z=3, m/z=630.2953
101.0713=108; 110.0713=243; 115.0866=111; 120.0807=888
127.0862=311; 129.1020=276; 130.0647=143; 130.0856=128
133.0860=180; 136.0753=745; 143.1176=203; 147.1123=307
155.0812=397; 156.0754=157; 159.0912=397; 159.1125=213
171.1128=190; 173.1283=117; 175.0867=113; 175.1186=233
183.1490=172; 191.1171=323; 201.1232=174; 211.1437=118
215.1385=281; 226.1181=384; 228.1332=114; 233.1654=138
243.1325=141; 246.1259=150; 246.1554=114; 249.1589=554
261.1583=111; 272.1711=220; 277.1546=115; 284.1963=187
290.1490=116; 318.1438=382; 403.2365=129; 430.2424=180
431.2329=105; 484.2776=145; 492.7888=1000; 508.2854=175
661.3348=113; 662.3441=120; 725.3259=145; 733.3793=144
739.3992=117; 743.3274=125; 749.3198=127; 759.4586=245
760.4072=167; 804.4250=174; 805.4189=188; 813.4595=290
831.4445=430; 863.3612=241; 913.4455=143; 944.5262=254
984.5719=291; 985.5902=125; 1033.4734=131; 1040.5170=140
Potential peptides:
1. HEFLESIGINC(+57.02)DEVAR - 0.90
PTMs: carbamidomethylation on C11
Chemical formula: C80H125N23O28S
Calculated mass: 1887.8785 Da
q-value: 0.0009
Observed mass: 1887.864 Da
Peak labels: F immonium 120.08 | H immonium 110.07 | y7 863.36 | y1 175.12 | b6-H2O 725.33 | b8 913.45 | y9 1033.47 | y6 749.32 | b6 743.33 | y2 246.16

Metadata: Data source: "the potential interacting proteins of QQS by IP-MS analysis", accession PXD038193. Origin (species): Arabidopsis thaliana. Experimental condition: material: anthers; time: flower stage 12-15; genotype: QQS overexpression (35S:QQS-Flag); extract: anti-FLAG immunoprecipitation. Enzyme used for proteolysis: trypsin. Spectra were acquired by HCD fragmentation; the instrument was LTQ.